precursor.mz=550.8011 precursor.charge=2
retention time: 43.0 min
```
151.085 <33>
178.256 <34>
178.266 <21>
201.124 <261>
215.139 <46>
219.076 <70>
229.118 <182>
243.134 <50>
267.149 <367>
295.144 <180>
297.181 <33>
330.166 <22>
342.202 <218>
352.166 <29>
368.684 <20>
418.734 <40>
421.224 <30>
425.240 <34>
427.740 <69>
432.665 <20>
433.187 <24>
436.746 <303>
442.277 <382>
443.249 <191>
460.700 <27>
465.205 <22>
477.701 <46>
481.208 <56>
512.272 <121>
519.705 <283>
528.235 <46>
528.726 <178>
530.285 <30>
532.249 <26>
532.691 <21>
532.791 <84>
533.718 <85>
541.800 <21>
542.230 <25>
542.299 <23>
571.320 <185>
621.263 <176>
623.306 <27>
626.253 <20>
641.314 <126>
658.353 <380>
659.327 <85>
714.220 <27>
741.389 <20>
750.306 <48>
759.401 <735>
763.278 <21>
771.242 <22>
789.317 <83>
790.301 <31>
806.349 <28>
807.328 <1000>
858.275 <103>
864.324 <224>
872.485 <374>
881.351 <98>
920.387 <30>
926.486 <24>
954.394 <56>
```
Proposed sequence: DIITSEPVAR (confidence 0.99)
Elemental formula: C47H81N13O17 | Calculated monoisotopic mass: 1099.5873 Da | Mass error: +0.3 ppm | Matched intensity: 50% | Protein match: BAH and coiled-coil domain-containing protein 1 (BAHCC1, Q9P281) | Protein positions: 1048-1057 | Protein's organism: Homo sapiens | Order taken from the database: D1-I2, P7-A9
Peak labels:
* 201.124 = a2
* 215.139 = int(IT)
* 229.118 = b2
* 342.202 = b3
* 425.240 = b4-18
* 427.740 = y8-18^2+
* 436.746 = y8^2+
* 442.277 = y4
* 443.249 = b4
* 512.272 = b5-18
* 530.285 = b5
* 541.800 = parent-18^2+
* 542.299 = parent-18^2+ M+1
* 571.320 = y5
* 641.314 = b6-18
* 658.353 = y6
* 659.327 = b6
* 741.389 = y7-18
* 759.401 = y7
* 872.485 = y8
* 926.486 = b9
Probably mixed in: FFGETSHNY, charge 2, m/z 551.24; its peaks: b2 295.144, b3 352.166, y3 433.187, b4 481.208, y5 621.263, y6 750.306, b7 806.349, y7 807.328, b8 920.387, y8 954.394

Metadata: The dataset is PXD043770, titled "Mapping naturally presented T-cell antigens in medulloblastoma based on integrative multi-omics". Sample species: Homo sapiens. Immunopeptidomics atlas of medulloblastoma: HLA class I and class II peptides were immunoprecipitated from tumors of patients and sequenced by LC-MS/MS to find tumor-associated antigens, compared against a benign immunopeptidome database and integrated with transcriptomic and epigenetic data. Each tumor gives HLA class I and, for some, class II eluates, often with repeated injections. Conditions of this sample: material: brain tumor tissue; clinical group: medulloblastoma; extract: HLA class I immunoprecipitation (W6/32). The experiment did not involve protease digestion of the sample. How were the spectra acquired? On Orbitrap Fusion Lumos, using CID.